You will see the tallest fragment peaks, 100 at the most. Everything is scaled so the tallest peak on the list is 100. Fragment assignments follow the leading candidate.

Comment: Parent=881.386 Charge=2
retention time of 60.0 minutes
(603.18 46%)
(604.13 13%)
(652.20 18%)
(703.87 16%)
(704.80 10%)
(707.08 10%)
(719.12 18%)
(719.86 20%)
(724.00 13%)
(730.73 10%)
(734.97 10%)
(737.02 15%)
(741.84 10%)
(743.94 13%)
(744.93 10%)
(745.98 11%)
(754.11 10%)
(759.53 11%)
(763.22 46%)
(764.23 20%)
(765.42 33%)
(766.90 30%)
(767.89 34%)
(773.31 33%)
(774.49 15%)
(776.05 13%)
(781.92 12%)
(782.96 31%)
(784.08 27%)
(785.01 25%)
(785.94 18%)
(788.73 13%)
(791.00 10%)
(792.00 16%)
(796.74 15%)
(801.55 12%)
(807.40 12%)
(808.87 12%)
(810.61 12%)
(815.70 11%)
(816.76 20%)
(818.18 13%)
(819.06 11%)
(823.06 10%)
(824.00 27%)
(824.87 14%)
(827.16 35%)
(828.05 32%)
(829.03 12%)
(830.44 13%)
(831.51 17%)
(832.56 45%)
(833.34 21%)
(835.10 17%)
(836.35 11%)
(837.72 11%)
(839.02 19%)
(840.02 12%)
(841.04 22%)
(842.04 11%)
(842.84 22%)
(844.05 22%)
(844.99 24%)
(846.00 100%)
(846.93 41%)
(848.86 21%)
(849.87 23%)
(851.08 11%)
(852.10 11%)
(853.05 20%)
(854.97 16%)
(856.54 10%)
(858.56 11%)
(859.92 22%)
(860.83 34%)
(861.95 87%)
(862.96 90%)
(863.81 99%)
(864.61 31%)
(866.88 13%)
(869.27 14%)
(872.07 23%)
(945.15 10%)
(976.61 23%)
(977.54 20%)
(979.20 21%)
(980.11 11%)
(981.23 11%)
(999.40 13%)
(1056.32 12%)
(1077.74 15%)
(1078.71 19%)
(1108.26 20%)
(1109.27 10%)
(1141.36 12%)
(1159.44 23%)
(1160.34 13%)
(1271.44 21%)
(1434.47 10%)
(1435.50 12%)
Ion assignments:
y5	603.18
y6 +C[Carbamidomethyl]	763.22
y8 +SE	979.20
y9 +E	1108.26
y10 +Y	1271.44
y11 +Y	1434.47
b8	999.40
b9 +C[Carbamidomethyl]	1159.44
b9-H2O	1141.36
b6-H2O or y12-H2O++	765.42
y5 isotope	604.13
y6 isotope	764.23
y8 isotope	980.11
y9 isotope	1109.27
b9 isotope	1160.34
Top candidate: LTIYYESEC[Carbamidomethyl]PDSER
Estimated probability: 90%
Modified residues: carbamidomethylation on C9
Explained intensity: 15%
Cleavages seen: 6 of 13
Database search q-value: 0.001
From protein: Gamma-interferon-inducible lysosomal thiol reductase-like (A0A220K8M1)
Observed mass: 1760.757 Da
Residues the ladder does not order: L1-I3, S7-E8, P10-R14

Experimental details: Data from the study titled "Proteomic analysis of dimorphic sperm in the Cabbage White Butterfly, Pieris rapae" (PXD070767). organism=Pieris rapae rapae. The sample: health: wild-caught adult male. Enzyme: trypsin. Data were collected with CID fragmentation on Orbitrap Fusion Lumos. Fragment m/z values are accurate only to about 0.5.